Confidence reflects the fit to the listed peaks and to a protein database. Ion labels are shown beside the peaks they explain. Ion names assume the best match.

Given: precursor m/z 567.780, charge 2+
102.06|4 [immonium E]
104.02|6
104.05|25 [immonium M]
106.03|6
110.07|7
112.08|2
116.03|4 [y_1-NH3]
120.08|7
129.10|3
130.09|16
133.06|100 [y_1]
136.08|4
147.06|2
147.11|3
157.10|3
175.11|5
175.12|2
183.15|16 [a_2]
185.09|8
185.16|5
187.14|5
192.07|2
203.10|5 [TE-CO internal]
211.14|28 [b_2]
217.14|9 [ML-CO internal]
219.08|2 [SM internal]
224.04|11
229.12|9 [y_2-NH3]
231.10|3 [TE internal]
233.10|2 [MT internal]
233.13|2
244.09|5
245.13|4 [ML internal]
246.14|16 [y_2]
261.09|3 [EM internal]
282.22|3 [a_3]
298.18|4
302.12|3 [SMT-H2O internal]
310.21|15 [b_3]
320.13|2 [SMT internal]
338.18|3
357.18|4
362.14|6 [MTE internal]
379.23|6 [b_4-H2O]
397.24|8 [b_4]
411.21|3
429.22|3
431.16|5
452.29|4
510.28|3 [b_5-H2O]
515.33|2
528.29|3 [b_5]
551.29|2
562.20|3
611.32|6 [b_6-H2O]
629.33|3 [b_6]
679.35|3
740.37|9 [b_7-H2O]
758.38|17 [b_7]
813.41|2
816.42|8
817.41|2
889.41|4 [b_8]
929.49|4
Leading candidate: PLVSMTEMLN [99%]
Molecular formula: C48H83N11O16S2
Theoretical neutral mass: 1133.5461 Da
Explained intensity: 68%
Precursor neutral mass: 1133.545 Da
Specificity: one end was not made by the enzyme
Order not shown by the fragments: P1-L2

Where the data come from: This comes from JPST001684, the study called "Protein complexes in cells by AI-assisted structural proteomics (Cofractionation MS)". The sample was prepared from Bacillus subtilis subsp. subtilis str. 168. Sample details: strain: 168. Protease: trypsin. MS/MS acquired on Q Exactive.